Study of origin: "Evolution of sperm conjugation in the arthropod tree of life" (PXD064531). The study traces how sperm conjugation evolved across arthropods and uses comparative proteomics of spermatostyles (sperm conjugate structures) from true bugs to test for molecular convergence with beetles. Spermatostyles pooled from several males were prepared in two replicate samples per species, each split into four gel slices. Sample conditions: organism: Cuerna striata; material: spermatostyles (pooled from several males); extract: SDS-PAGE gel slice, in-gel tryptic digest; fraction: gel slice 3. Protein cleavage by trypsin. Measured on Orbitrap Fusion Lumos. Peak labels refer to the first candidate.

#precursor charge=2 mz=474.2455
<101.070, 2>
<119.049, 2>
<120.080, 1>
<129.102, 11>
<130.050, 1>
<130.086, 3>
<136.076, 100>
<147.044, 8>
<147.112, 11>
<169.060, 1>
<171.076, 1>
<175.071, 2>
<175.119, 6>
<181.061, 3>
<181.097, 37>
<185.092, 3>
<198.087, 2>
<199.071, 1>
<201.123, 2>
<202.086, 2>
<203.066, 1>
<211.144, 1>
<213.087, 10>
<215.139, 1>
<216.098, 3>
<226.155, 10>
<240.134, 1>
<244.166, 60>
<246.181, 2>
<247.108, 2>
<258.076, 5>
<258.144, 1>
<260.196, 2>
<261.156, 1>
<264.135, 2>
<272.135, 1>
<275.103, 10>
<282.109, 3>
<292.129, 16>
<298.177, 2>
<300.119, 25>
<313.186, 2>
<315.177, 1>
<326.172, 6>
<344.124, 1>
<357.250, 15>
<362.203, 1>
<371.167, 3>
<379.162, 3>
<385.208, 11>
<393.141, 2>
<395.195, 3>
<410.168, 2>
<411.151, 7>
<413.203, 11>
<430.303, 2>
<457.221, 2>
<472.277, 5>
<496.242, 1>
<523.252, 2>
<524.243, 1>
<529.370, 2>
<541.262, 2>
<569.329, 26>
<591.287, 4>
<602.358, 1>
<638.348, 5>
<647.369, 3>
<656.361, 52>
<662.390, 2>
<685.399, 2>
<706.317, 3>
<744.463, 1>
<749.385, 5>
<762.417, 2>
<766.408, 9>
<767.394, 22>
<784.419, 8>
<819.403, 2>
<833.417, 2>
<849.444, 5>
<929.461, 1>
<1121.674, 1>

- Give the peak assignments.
  147.112 → y1
244.166 → y2
357.250 → y3
472.277 → y4
569.329 → y5
656.361 → y6
784.419 → y7
292.129 → b2
379.162 → b3
129.102 → y1-H2O
130.086 → y1-NH3
226.155 → y2-H2O
638.348 → y6-H2O
766.408 → y7-H2O
767.394 → y7-NH3
275.103 → b2-NH3
264.135 → a2
185.092 → int(SP)
198.087 → int(QS-H2O)
211.144 → int(LP)
213.087 → int(PD)
216.098 → int(QS)
282.109 → int(SPD-H2O)
300.119 → int(SPD)
326.172 → int(PDL)
413.203 → int(SPDL)
101.070 → imm. Q
136.076 → imm. Y

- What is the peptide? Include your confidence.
  - YQSPDLPK 99%

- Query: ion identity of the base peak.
  m/z 136.076: imm. Y, the immonium ion of tyrosine.

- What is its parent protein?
  Testicular haploid expressed gene protein (g.28744, A0A1B6FJA8, Cuerna arida), residues 168 to 175; it is shared, with other genes numbering 1.

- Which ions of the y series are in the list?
  y1, y2, y3, y4, y5, y6 and y7.